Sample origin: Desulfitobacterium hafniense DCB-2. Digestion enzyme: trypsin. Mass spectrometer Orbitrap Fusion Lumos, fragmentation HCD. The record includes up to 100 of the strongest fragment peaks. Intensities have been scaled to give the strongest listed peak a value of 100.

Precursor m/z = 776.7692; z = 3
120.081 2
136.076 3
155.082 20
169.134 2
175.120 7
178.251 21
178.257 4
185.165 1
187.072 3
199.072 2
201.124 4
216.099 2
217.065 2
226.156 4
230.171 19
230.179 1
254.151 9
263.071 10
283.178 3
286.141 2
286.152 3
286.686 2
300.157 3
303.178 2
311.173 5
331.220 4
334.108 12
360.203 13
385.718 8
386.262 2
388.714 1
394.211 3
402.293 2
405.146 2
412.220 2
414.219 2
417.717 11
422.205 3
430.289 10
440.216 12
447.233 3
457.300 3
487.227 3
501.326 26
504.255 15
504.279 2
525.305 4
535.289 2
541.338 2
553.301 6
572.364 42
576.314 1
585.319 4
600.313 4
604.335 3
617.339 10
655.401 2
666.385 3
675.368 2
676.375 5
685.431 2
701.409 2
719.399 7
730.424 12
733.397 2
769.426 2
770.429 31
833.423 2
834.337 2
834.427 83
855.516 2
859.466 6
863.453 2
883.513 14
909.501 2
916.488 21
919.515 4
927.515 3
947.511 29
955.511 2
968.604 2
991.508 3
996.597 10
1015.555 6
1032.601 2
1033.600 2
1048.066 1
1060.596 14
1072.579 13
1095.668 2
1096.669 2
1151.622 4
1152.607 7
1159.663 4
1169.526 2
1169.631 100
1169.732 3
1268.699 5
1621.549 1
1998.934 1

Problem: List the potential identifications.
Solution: [TMT6plex]-TVAAM[Oxidation]DLLVPGVGEIIGGSQR - firm, 99%

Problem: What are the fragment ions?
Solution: 155.082 int PG, 175.120 y1, 187.072 int GE, 216.099 int SQ, 230.171 cleaved tag, 254.151 int VPG, 263.071 int M[Oxidation]D, 286.141 int VGE, 286.152 y2-NH3, 300.157 int GEI, 303.178 y2, 311.173 int PGVG, 331.220 b1, 334.108 int AM[Oxidation]D, 402.293 a2, 405.146 int AAM[Oxidation]D, 430.289 b2, 440.216 int PGVGE, 447.233 y4, 487.227 y5-NH3, 501.326 b3, 504.255 y5, 553.301 int PGVGEI, 572.364 b4, 576.314 y12-H2O++, 585.319 y12++, 600.313 y6-NH3, 617.339 y6, 655.401 b5-CH4SO, 719.399 b5, 730.424 y7, 770.429 b6-CH4SO, 834.427 b6, 859.466 y8, 883.513 b7-CH4SO, 916.488 y9, 919.515 a7, 947.511 b7, 996.597 b8-CH4SO, 1015.555 y10, 1032.601 a8, 1033.600 a8 13C, 1060.596 b8, 1072.579 y11, 1095.668 b9-CH4SO, 1096.669 b9-CH4SO 13C, 1151.622 y12-H2O, 1152.607 y12-NH3, 1159.663 b9, 1169.631 y12, 1268.699 y13

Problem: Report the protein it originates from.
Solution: Asparagine--tRNA ligase (asnS, Q24MK1), residues 373 to 393.

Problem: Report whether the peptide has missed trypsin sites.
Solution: The peptide contains none.

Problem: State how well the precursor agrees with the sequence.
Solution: A theoretical m/z of 776.7647 puts the error at +5.8 ppm.